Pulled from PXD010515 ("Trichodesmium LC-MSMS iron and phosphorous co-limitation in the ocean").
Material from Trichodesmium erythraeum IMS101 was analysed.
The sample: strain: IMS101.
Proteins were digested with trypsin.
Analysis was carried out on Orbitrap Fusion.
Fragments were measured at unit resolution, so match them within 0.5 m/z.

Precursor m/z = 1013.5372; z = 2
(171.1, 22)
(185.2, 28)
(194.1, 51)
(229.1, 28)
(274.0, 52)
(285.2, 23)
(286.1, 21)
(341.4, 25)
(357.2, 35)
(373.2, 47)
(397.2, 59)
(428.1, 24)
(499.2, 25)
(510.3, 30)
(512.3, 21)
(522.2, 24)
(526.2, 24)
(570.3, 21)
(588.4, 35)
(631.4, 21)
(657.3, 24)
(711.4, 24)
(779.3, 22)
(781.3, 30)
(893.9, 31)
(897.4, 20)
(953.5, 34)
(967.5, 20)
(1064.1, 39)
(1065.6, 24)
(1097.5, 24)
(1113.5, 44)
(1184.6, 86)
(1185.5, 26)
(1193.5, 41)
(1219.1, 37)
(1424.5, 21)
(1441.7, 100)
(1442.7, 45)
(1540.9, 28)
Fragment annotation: 185.2 a2 | 357.2 b4 | 397.2 y3 | 510.3 y4 | 711.4 b8-H2O | 781.3 y7 | 953.5 y9 | 1113.5 y10 | 1184.6 y11 | 1185.5 y11 M+1 | 1441.7 y14 | 1442.7 y14 M+1 | 1540.9 y15
Top candidate: IVSGEVGSIAC(cam)GDALSLHLK (0.90)
Modified residues: carbamidomethylation on C11
Formula: C87H148N24O29S
Calculated mass: 2025.0565 Da
Precursor error: +1.7 ppm
Explained intensity: 42%
Neutral mass: 2025.060 Da
Order not fixed by the main ion series: I1-G4, G7-I9, G12-D13, A14-S16, H18-K20